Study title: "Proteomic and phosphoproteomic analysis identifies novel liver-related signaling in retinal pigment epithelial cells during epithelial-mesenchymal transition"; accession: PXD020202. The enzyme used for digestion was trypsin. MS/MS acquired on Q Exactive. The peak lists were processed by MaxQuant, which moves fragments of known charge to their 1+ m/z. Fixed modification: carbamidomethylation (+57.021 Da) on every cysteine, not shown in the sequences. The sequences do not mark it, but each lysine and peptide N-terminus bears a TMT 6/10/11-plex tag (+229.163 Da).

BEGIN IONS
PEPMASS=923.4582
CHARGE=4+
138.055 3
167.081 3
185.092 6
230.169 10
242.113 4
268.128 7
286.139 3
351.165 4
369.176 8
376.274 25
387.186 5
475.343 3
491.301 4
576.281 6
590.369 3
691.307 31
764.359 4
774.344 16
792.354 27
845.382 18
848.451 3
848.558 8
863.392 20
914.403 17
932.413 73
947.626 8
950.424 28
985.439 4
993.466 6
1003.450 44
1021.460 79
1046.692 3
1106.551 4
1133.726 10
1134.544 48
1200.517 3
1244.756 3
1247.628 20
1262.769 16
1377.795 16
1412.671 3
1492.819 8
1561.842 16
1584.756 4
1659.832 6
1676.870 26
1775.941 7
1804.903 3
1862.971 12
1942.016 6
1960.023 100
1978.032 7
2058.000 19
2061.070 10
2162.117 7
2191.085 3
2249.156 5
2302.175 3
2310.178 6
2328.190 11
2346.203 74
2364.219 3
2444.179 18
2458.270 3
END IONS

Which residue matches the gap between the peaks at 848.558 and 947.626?
It works out to 99.068, which fits valine (V) (residue mass 99.068).

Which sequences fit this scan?
DSGSDTASAIIPSTTPSVDS(+79.97)DDESVVKDK
Conf.: very likely

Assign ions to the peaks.
1960.023: y14-H3PO4, 1021.460: b9, 2346.203: y18-H3PO4, 932.413: b8-H2O, 1134.544: b10, 1003.450: b9-H2O, 691.307: b5, 950.424: b8, 792.354: b6, 1676.870: y11-H3PO4, 376.274: y1, 1247.628: b11, 863.392: b7, 2058.000: y14, 2444.179: y18, 845.382: b7-H2O, 1262.769: y7, 1561.842: y10-H3PO4, 774.344: b6-H2O, 1377.795: y8, 1862.971: y13-H3PO4, 230.169: intact tag, 2061.070: y15-H3PO4, 1133.726: y6, 848.558: y3, 947.626: y4, 1492.819: y9, 1775.941: y12-H3PO4, 2162.117: y16-H3PO4, 268.128: PST-H2O internal, 185.092: PS internal, 576.281: b4, 1659.832: y10, 993.466: a9, 387.186: PSTT internal, 2249.156: y17-H3PO4, 1106.551: a10, 764.359: a6, 491.301: y2, 1046.692: y5, 167.081: PS-H2O internal, 286.139: PST internal, 1244.756: y7-H2O